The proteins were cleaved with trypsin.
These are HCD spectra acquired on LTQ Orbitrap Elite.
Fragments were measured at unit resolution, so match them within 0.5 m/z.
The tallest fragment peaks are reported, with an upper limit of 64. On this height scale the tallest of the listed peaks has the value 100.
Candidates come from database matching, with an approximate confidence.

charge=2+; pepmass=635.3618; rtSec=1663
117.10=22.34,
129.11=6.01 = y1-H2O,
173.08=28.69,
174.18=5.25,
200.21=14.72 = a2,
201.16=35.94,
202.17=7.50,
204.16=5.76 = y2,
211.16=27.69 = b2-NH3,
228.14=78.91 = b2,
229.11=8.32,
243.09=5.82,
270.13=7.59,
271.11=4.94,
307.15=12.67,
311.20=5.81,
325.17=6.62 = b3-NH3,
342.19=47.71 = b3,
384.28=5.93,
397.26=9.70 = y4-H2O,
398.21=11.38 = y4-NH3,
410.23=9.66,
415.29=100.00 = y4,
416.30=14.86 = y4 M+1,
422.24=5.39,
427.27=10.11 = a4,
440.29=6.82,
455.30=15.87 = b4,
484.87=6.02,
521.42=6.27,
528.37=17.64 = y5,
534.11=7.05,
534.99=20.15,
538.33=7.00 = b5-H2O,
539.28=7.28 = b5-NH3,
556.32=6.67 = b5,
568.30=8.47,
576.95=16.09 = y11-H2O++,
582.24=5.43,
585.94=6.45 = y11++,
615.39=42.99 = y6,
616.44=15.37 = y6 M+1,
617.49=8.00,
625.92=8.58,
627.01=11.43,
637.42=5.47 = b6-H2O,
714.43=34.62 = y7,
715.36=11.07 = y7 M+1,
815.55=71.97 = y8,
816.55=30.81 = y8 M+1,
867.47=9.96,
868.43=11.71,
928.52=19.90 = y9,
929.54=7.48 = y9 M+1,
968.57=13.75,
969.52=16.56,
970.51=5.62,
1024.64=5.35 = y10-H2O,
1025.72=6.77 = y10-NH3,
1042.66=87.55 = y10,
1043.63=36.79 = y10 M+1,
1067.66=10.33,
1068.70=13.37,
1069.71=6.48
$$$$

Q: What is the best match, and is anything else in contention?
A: VQNLTVSLPNGK
Chance of being right: 99%
Other candidates: none close

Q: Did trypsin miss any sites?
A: Count: 0.

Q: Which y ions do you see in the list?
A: y2, y4, y5, y6, y7, y8, y9, y10 and y11.

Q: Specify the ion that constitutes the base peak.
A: The ion at m/z 415.29 is y4, corresponding to the last 4 residues (PNGK), charge 1+.

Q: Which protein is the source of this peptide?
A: NUDIX hydrolase (Ccel_1753, B8I2W1, Ruminiclostridium cellulolyticum), residues 21 to 32.